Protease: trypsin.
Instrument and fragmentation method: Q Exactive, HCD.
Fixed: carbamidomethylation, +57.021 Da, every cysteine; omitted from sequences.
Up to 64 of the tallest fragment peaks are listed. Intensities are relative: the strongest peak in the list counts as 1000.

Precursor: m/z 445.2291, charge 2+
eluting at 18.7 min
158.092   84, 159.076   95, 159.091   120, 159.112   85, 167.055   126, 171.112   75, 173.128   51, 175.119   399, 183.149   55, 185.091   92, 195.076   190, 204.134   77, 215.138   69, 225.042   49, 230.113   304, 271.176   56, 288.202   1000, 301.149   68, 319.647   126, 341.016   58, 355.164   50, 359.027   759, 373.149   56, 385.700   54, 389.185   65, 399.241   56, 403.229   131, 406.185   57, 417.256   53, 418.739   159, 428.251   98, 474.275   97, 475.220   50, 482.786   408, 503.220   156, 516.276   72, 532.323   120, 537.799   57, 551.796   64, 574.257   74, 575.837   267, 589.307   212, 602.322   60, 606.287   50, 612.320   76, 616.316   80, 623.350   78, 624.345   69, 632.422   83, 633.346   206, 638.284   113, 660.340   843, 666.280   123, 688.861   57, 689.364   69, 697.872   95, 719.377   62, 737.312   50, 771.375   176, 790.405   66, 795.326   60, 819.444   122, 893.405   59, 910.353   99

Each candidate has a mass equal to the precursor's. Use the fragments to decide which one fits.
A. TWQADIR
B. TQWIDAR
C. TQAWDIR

Option C.

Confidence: very strong
Peak assignments: 175.119 (y1), 288.202 (y2), 403.229 (y3), 589.307 (y4), 660.340 (y5), 230.113 (b2), 301.149 (b3), 158.092 (y1-NH3), 271.176 (y2-NH3), 771.375 (y6-NH3), 385.700 (y6-H2O^2), 373.149 (int AWD), 159.091 (immonium W)